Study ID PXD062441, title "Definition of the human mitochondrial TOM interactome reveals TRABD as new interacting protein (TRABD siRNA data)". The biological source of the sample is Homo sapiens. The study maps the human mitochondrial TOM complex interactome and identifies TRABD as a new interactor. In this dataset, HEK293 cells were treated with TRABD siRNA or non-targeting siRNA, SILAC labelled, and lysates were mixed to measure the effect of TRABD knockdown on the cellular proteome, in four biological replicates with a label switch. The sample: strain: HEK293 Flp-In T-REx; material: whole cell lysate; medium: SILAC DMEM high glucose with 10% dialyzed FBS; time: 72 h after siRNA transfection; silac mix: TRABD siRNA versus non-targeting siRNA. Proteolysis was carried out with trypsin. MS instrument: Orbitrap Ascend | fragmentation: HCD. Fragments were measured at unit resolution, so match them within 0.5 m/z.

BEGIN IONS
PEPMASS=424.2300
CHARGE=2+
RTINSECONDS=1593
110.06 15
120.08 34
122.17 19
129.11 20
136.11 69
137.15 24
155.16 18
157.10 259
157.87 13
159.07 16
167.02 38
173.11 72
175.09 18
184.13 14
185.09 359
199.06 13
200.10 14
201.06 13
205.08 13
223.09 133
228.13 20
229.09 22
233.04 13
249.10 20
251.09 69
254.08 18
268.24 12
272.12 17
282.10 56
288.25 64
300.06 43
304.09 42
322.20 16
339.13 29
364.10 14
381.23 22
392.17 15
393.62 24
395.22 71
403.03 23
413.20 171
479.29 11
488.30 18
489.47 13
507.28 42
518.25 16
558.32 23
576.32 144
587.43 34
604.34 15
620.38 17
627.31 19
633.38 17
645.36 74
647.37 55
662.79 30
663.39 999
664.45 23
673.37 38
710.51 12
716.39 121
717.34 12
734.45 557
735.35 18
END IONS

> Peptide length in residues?
7 residues.

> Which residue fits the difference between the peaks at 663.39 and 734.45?
It works out to 71.06, which fits alanine (A) (residue mass 71.04).

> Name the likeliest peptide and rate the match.
LASYLDR[+10.0083] [secure]

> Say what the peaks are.
Y immonium	136.11
a2	157.10
y1 or b2	185.09
y2-H2O	282.10
y2	300.06
y3-H2O	395.22
y3	413.20
y4-H2O	558.32
y4	576.32
y5	663.39
y5 13C	664.45
y6-H2O	716.39
y6	734.45
y6 13C	735.35